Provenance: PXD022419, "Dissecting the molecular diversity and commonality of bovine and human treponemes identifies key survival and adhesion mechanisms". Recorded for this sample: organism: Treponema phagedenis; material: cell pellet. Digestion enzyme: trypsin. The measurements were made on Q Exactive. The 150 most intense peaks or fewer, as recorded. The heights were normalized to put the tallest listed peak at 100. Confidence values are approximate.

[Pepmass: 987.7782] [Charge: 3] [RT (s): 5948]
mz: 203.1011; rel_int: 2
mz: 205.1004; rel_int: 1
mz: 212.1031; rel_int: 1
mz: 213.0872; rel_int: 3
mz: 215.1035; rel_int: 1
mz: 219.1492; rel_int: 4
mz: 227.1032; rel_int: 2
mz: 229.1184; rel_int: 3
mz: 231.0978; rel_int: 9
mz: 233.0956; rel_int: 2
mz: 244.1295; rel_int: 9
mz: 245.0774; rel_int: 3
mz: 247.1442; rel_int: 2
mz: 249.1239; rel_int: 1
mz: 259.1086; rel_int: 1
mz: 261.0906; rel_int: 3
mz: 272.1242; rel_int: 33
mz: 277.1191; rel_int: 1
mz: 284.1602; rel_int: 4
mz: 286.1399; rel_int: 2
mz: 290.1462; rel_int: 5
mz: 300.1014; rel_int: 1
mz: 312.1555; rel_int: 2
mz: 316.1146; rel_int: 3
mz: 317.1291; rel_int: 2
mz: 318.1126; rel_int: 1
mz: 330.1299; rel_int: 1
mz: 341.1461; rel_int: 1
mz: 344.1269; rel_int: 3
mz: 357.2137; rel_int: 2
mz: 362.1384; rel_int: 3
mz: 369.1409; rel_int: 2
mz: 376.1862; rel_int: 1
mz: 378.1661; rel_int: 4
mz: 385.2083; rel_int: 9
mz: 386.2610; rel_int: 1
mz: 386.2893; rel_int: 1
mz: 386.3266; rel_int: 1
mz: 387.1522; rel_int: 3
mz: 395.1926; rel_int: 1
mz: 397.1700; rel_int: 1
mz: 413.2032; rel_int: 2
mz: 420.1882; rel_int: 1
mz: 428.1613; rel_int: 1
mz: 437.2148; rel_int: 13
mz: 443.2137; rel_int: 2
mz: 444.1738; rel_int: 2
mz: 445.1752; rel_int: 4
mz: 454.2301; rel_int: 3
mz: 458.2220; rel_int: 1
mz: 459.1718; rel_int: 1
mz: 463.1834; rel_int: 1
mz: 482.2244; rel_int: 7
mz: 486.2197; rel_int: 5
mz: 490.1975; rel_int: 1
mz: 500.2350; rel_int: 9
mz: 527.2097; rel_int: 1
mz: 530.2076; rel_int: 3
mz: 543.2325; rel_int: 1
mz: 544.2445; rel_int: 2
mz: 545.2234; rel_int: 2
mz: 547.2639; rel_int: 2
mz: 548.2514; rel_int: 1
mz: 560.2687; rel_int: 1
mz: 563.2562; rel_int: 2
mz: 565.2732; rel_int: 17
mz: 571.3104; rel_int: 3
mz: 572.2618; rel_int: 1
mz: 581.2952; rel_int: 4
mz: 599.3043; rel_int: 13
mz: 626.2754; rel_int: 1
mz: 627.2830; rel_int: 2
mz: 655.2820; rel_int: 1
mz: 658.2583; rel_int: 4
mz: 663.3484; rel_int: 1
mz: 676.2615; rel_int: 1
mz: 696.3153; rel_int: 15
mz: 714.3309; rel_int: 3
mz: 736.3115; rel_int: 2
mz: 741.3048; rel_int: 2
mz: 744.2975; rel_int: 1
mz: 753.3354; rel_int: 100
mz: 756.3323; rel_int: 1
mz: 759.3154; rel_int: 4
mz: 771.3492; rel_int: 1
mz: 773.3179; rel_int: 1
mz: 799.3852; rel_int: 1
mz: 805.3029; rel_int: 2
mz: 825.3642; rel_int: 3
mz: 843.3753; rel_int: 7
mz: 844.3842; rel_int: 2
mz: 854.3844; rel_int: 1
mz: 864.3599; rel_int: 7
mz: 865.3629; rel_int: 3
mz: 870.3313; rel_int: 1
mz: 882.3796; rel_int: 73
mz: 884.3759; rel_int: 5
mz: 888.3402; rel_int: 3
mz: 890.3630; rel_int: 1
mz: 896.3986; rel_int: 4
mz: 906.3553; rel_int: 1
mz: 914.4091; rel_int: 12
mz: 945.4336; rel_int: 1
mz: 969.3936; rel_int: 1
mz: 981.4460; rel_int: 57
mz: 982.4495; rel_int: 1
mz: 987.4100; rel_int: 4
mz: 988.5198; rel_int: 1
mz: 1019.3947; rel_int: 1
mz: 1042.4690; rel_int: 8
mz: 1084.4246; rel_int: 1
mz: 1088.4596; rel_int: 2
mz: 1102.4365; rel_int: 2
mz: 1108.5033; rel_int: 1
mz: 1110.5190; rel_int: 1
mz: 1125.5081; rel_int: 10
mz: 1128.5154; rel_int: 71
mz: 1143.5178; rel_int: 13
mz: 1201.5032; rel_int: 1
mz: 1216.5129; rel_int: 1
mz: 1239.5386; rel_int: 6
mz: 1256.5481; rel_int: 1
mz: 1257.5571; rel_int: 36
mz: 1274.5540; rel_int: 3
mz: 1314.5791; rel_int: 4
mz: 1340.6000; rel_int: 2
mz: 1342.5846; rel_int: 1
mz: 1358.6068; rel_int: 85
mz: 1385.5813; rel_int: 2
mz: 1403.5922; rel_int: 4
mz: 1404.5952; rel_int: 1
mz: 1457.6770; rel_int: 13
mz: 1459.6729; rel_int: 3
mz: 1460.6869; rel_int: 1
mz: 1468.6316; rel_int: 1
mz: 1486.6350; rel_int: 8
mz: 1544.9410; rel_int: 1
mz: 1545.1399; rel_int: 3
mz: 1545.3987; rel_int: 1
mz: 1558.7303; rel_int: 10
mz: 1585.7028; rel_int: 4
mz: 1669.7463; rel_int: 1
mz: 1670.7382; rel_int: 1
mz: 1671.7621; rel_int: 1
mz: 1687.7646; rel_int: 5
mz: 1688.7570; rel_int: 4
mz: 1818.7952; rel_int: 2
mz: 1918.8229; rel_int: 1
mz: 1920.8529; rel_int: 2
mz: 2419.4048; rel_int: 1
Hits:
  DGVIDVDEAQTMETVTEFVEGMQFDR - very strong
Modifications: none
Molecular formula: C125H193N31O48S2
Error: +2.4 ppm
Backbone bonds with an ion: 22 of 25
Annotated peaks:
290.1462 → y(2)
437.2148 → y(3)
565.2732 → y(4)
696.3153 → y(5)
753.3354 → y(6)
882.3796 → y(7)
981.4460 → y(8)
1128.5154 → y(9)
1257.5571 → y(10)
1358.6068 → y(11)
1457.6770 → y(12)
1558.7303 → y(13)
1687.7646 → y(14)
1818.7952 → y(15)
272.1242 → b(3)
385.2083 → b(4)
500.2350 → b(5)
599.3043 → b(6)
714.3309 → b(7)
843.3753 → b(8)
914.4091 → b(9)
1042.4690 → b(10)
1143.5178 → b(11)
1274.5540 → b(12)
1403.5922 → b(13)
420.1882 → y(3)-17
547.2639 → y(4)-18
548.2514 → y(4)-17
736.3115 → y(6)-17
864.3599 → y(7)-18
1239.5386 → y(10)-18
1340.6000 → y(11)-18
771.3492 → y(13)-17^2+
1669.7463 → y(14)-18
482.2244 → b(5)-18
581.2952 → b(6)-18
825.3642 → b(8)-18
896.3986 → b(9)-18
1125.5081 → b(11)-18
1256.5481 → b(12)-18
1385.5813 → b(13)-18
1486.6350 → b(14)-18
1585.7028 → b(15)-18
244.1295 → a(3)
357.2137 → a(4)
571.3104 → a(6)
203.1011 → internal ET-28
205.1004 → internal TM-28
213.0872 → internal ET-18
215.1035 → internal DV
219.1492 → internal FV-28
229.1184 → internal ID
231.0978 → internal ET
233.0956 → internal TM
245.0774 → internal DE
247.1442 → internal FV
249.1239 → internal EF-28
259.1086 → internal EF-18
261.0906 → internal ME
277.1191 → internal EF
286.1399 → internal VEG
300.1014 → internal EGM-18
316.1146 → internal DEA
317.1291 → internal GMQ
318.1126 → internal EGM
330.1299 → internal DVD
344.1269 → internal TME-18
362.1384 → internal TME
376.1862 → internal EFV
378.1661 → internal TEF
443.2137 → internal IDVD
444.1738 → internal DEAQ
459.1718 → internal DVDE
463.1834 → internal TMET
490.1975 → internal QTME
844.3842 → b(8) M+1
865.3629 → y(7)-18 M+1
982.4495 → y(8) M+1
1404.5952 → b(13) M+1
1670.7382 → y(14)-18 M+1
1688.7570 → y(14) M+1